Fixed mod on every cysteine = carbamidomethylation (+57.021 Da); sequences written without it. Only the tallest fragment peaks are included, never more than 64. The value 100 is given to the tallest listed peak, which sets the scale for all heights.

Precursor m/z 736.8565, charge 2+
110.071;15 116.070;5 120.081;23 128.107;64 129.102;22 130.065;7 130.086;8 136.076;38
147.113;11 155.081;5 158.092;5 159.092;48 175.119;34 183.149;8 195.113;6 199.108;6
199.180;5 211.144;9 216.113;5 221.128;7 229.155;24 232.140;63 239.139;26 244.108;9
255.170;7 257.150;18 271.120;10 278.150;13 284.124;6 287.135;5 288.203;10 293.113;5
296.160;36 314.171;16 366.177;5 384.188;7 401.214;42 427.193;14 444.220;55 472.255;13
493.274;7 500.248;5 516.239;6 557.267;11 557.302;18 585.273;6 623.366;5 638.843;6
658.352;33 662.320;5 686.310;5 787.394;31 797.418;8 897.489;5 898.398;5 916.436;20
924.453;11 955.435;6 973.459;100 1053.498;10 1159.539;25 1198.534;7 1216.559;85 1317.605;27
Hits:
1. (ac)-ITGWGEETLPDGR: high, 99%
Formula: C64H97N17O23 | Monoisotopic mass: 1471.6943 Da | Bonds covered: 11 of 12 | Protein: Tubulointerstitial nephritis antigen-like (TINAGL1, Q9GZM7) | Species: Homo sapiens | Residues whose order the peaks leave open: P10-D11
Annotation: 128.107 = a1 | 158.092 = y1-NH3 | 159.092 = imm(W) | 175.119 = y1 | 183.149 = int. LP-CO | 211.144 = int. LP | 216.113 = int. GW-CO | 229.155 = a2 | 232.140 = y2 | 239.139 = b2-H2O | 244.108 = int. GW | 257.150 = b2 | 296.160 = b3-H2O | 314.171 = b3 | 427.193 = y4-NH3 | 444.220 = y4 | 472.255 = a4 | 500.248 = b4 | 557.267 = b5 | 557.302 = y5 | 658.352 = y6 | 686.310 = b6 | 787.394 = y7 | 898.398 = b8-H2O | 916.436 = y8 | 973.459 = y9 | 1159.539 = y10 | 1216.559 = y11 | 1317.605 = y12

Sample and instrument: The sample was taken from Homo sapiens. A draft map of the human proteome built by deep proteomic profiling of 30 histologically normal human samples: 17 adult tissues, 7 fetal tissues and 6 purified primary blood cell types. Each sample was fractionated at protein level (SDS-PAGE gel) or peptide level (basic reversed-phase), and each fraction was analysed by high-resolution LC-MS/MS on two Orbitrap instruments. Protease used: trypsin. Fragmentation used: HCD.